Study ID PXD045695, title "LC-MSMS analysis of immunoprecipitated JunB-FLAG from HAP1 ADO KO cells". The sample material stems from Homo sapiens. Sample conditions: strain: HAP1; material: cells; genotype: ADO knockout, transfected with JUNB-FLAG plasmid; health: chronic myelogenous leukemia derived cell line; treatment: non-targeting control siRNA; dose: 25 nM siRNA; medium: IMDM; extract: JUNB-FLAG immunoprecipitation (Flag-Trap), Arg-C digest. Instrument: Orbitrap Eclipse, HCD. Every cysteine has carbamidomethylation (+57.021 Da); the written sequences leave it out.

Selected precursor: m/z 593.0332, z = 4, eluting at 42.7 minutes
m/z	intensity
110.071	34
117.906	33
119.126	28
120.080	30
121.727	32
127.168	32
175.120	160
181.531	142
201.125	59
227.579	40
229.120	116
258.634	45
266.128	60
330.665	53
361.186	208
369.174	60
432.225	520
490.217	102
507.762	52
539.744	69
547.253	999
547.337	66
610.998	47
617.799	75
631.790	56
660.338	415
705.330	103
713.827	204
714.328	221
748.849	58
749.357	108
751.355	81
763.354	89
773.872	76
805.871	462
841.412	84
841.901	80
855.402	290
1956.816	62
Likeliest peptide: SPHQGFM[+15.9949]PGAHVFSGGVLDAADR [0.90]
Explained intensity: 68%; Protein: Acyl-coenzyme A diphosphatase NUDT19 (NUDT19, A8MXV4); Position in protein: 50-72; Taxon: Homo sapiens
Fragment annotation: 547.253 [y5] | 432.225 [y4] | 805.871 [b16^2] | 660.338 [y6] | 855.402 [b17^2] | 361.186 [y3] | 175.120 [y1] | 229.120 [int. LD] | 705.330 [b13^2] | 490.217 [b5-NH3] | 266.128 [int. HQ] | 201.125 [int. LD-CO] | 748.849 [b14^2] | 631.790 [b12^2] | 330.665 [y6^2] | 110.071 [imm(H)] | 120.080 [imm(F)]